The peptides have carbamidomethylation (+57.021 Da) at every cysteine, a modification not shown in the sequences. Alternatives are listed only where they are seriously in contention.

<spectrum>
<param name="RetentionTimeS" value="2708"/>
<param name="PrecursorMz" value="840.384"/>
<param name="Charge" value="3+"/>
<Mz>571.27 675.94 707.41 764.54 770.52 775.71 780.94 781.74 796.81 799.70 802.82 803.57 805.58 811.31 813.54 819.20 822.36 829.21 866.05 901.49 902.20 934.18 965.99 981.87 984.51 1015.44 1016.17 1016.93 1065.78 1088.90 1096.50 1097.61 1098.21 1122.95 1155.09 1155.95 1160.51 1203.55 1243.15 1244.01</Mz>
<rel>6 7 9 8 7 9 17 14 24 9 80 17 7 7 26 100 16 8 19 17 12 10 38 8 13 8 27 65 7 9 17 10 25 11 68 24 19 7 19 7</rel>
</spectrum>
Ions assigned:
1096.50: y_8+
707.41: y_11++
780.94: y_12++
866.05: y_14++
901.49: y_15++
965.99: y_16++
1016.93: y_17++
1098.21: y_18++
1155.09: y_19++
770.52: y_19+++
1203.55: y_20++
802.82: y_20+++
805.58: b_14++
981.87: b_17++
571.27: b_5-H2O+
1097.61: y_8+ M+1
What it could be: {"LPNYTEAGLFAVM[Oxidation]WSEHCSYK": "99%"}
Calculated monoisotopic mass: 2518.1297 Da
Bonds covered: 12 of 20
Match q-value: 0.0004
Source protein: Phosphoribosylformylglycinamidine synthase subunit PurL (purL, A0A2T5IIH5)
Taxon: Trichococcus patagoniensis
Neutral mass: 2518.130 Da

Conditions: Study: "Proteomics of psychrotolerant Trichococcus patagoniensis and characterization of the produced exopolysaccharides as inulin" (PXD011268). Sample: Trichococcus patagoniensis. The digestion used trypsin. The instrument was LTQ Orbitrap, and the fragmentation method was CID. Fragment masses are of low resolution, good to about 0.5 m/z.